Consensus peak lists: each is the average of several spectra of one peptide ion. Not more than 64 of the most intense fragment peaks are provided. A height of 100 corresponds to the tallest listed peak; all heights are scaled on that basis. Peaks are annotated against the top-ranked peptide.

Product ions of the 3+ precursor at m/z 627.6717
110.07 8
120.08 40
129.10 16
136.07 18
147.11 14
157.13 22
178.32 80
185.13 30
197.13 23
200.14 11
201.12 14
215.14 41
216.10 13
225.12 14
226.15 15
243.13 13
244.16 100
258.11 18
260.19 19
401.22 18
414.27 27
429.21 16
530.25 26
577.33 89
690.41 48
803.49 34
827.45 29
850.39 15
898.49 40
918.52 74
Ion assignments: 147.11 y1 +K, 244.16 y2 +P, 414.27 y4 +GL, 577.33 y5 +Y, 690.41 y6 +I, 803.49 y7 +L, 918.52 y8 +D, 243.13 b2 +EI, 850.39 b8, 129.10 y1-H2O, 226.15 y2-H2O, 225.12 b2-H2O, 429.21 b4-H2O, 530.25 b5-H2O, 215.14 a2, 216.10 TN internal, 120.08 imm. F, 136.07 imm. Y
First choice: EIGFTSTNIDLIYGLPK
Certainty: 0.99
PTMs: none | Molecular formula: C87H137N19O27 | Calculated monoisotopic mass: 1879.9931 Da | Bonds covered: 9 of 16 | Species: Escherichia coli

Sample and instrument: The sample material stems from Escherichia coli. Ion dissociation was performed by HCD.